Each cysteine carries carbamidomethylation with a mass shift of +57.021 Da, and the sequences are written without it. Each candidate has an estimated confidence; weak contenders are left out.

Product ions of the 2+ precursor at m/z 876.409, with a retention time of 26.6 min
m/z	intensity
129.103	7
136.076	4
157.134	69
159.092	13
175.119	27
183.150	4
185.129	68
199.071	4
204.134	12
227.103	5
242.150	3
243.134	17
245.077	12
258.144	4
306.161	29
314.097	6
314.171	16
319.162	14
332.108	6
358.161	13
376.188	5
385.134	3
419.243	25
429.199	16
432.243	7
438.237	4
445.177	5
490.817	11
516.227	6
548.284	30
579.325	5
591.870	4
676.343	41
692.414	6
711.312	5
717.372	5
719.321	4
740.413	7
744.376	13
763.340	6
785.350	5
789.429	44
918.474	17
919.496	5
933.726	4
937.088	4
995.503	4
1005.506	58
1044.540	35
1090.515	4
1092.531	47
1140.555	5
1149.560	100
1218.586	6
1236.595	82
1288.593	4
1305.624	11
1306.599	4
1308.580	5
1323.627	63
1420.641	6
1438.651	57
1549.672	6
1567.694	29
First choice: ALEDSSGSSELQEIMR (99%)
Modifications: none
Monoisotopic mass: 1750.8043 Da
Bonds covered: 14 of 15
Protein match: Epidermal growth factor receptor kinase substrate 8 (EPS8, Q12929)
Species: Homo sapiens
Neutral mass: 1750.803 Da
Order taken from the database: A1-L2
Peak labels:
129.103	7	?
136.076	4	?
157.134	69	a2
159.092	13	?
175.119	27	y1
183.150	4	?
185.129	68	b2
199.071	4	?
204.134	12	?
227.103	5	?
242.150	3	LQ internal
243.134	17	LE internal
245.077	12	ED internal
258.144	4	?
306.161	29	y2
314.097	6	EDS-H2O internal
314.171	16	b3
319.162	14	?
332.108	6	EDS internal
358.161	13	LED internal
376.188	5	?
385.134	3	?
419.243	25	y3
429.199	16	b4
432.243	7	?
438.237	4	?
445.177	5	?
490.817	11	?
516.227	6	b5
548.284	30	y4
579.325	5	?
591.870	4	?
676.343	41	y5
692.414	6	?
711.312	5	y13-NH3^2
717.372	5	?
719.321	4	?
740.413	7	?
744.376	13	?
763.340	6	?
785.350	5	?
789.429	44	y6
918.474	17	y7
919.496	5	?
933.726	4	?
937.088	4	?
995.503	4	?
1005.506	58	y8
1044.540	35	?
1090.515	4	?
1092.531	47	y9
1140.555	5	?
1149.560	100	y10
1218.586	6	y11-H2O
1236.595	82	y11
1288.593	4	?
1305.624	11	y12-H2O
1306.599	4	y12-NH3
1308.580	5	?
1323.627	63	y12
1420.641	6	y13-H2O
1438.651	57	y13
1549.672	6	y14-H2O
1567.694	29	y14

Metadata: Sample species: Homo sapiens. The sample: run type: fraction series; strain: Hep3B; material: cells; health: hepatocellular carcinoma; method: Q Exactive, data-dependent LC-MS/MS; fraction: fraction 22. Ion dissociation was performed by HCD.